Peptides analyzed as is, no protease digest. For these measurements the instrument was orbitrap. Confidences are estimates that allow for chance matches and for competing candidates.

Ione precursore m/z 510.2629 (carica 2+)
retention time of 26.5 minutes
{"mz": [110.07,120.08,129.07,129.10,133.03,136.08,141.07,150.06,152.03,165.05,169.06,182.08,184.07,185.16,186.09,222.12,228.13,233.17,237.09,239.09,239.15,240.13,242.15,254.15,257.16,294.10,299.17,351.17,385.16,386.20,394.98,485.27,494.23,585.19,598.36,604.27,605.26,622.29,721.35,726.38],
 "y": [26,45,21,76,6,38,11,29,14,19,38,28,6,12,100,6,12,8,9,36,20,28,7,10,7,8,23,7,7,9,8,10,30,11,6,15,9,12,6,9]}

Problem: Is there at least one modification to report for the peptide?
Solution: No, none.

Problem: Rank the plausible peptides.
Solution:
- GQLVQKESM (99%)

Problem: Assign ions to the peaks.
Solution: 150.06: y1, 169.06: b2-NH3, 186.09: b2, 237.09: y2, 299.17: b3, 386.20: internal-QKE, 485.27: internal-VQKE, 494.23: y4, 604.27: y5-H2O, 605.26: y5-NH3, 622.29: y5, 721.35: y6